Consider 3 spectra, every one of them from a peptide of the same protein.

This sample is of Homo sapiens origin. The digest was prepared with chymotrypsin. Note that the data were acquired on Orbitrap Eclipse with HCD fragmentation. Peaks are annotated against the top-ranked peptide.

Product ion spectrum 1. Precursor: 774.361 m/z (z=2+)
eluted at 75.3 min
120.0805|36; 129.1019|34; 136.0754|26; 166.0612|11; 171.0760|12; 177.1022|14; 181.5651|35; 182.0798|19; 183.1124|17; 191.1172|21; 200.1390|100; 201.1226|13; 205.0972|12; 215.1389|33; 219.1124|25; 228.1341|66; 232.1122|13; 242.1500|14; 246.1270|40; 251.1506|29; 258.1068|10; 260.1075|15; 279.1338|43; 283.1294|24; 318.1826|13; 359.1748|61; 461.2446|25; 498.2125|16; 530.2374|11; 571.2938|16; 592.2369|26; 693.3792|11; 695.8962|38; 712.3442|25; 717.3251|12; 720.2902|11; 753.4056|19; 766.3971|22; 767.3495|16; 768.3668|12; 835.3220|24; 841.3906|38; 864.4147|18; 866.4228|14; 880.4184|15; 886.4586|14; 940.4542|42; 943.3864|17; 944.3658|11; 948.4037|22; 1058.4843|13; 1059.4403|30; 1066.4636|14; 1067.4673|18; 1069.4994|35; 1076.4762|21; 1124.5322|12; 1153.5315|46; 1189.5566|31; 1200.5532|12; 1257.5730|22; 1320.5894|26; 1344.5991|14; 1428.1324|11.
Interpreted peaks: y1+ at 182.0798, y5+ at 592.2369, y6+ at 720.2902, y7+ at 835.3220, y8+ at 948.4037, y9+ at 1076.4762, y10+ at 1189.5566, y11+ at 1320.5894, b2+ at 228.1341, b3+ at 359.1748, y9-NH3+ at 1059.4403, a2+ at 200.1390, Imm-Y at 136.0754
Assignment: NLMIQLDQHEGSY
Probability: 0.99

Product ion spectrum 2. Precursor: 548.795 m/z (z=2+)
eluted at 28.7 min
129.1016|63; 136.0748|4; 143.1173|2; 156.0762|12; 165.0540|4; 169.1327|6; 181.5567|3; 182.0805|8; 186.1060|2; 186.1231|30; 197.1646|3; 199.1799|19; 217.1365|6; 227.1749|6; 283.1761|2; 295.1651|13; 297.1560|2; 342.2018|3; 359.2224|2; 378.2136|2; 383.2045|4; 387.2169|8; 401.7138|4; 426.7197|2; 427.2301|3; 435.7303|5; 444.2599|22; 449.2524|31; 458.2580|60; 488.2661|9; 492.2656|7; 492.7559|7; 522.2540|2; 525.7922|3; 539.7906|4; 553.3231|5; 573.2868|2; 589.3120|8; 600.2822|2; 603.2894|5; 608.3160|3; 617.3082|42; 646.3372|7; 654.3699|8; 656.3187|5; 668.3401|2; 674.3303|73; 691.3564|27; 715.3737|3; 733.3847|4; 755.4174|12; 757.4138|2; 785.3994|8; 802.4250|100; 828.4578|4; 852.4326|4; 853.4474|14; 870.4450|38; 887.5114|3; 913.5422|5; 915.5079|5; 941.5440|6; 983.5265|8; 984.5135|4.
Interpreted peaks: y1+ at 182.0805, y2+ at 295.1651, b3+ at 387.2169, b4+ at 488.2661, b5+ at 617.3082, b6+ at 674.3303, b7+ at 802.4250, b7++ at 401.7138, b8+ at 915.5079, b8++ at 458.2580, b5-NH3+ at 600.2822, b6-H2O+ at 656.3187, b7-NH3+ at 785.3994, b8-H2O++ at 449.2524, a3+ at 359.2224, a5+ at 589.3120, a6+ at 646.3372, a8+ at 887.5114, parent-H2O++ at 539.7906, internal GK at 186.1231, Imm-Y at 136.0748
Assignment: RMVTEGKIY
Probability: 0.99

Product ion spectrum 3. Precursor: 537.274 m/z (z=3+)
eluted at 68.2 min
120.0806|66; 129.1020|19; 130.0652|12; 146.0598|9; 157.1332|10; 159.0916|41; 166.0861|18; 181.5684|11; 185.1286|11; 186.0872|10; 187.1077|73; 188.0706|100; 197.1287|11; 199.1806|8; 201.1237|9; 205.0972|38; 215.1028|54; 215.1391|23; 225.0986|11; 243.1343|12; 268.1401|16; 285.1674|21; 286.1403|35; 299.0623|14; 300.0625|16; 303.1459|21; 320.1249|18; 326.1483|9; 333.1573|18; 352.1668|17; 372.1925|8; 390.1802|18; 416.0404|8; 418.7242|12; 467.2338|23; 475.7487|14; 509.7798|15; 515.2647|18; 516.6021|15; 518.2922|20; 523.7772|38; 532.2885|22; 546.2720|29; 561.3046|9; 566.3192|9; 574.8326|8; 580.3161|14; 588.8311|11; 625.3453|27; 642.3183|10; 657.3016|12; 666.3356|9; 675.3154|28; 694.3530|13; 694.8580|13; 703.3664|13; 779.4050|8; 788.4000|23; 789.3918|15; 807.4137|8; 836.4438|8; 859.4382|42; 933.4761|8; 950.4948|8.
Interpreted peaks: y1+ at 205.0972, y2+ at 320.1249, b2+ at 285.1674, b5+ at 625.3453, b7+ at 836.4438, b7++ at 418.7242, b8+ at 950.4948, b8++ at 475.7487, b9++ at 532.2885, b10++ at 588.8311, b12++ at 703.3664, y5-H2O+ at 642.3183, b2-NH3+ at 268.1401, b8-NH3++ at 467.2338, b9-NH3++ at 523.7772, b10-NH3++ at 580.3161, b12-H2O++ at 694.3530, b12-NH3++ at 694.8580, internal PNN at 326.1483, Imm-W at 159.0916
Assignment: QRPKDPNNLLNDW
Probability: 0.99

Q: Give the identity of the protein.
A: 26S proteasome non-ATPase regulatory subunit 12 (PSMD12, O00232).

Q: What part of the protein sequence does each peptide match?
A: RMVTEGKIY (129-137), NLMIQLDQHEGSY (228-240), QRPKDPNNLLNDW (416-428).

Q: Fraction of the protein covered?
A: Of the 456 residues in the protein, the peptides cover 35, or 8%.